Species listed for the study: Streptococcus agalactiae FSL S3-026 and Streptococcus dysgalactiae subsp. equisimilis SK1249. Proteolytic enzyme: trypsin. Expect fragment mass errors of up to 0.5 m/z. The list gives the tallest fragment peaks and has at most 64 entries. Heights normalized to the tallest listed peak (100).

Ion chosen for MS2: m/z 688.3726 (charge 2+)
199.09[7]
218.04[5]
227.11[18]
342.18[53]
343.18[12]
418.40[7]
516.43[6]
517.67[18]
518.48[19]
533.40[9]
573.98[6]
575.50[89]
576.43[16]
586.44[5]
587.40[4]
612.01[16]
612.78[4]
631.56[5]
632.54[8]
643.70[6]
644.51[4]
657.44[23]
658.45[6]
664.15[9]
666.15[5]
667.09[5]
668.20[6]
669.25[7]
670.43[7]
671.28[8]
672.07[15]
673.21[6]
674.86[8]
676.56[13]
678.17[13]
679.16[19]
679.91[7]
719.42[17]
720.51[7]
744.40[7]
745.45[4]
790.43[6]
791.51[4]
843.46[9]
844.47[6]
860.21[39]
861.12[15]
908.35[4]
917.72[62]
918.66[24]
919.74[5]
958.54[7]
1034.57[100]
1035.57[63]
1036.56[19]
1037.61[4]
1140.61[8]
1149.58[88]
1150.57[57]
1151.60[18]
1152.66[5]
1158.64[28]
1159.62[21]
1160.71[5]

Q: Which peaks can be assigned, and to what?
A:
218.04 y2
418.40 y4
533.40 y5
719.42 y7
790.43 y8
1034.57 y10
517.67 y10++
1149.58 y11
575.50 y11++
227.11 b2
342.18 b3
586.44 b5
657.44 b6
744.40 b7
843.46 b8
958.54 b9
1158.64 b11
1140.61 b11-H2O
679.16 precursor-H2O++
658.45 b6 iso1
720.51 y7 iso1
791.51 y8 iso1
844.47 b8 iso1
1035.57 y10 iso1
1150.57 y11 iso1
1159.62 b11 iso1

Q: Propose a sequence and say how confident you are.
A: ILDPFASVDSIKA
ID confidence: 0.90
Next best: none

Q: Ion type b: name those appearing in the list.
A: b2, b3, b5, b6, b7, b8, b9 and b11.

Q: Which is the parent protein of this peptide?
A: Protein B (P09879, Streptococcus agalactiae), residues 118 to 130; it is shared, with other genes numbering 5.

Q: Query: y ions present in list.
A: y2, y4, y5, y7, y8, y10 and y11.

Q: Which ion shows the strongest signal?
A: What appears at m/z 1034.57 is y10, namely the last 10 residues (PFASVDSIKA), charge 1+.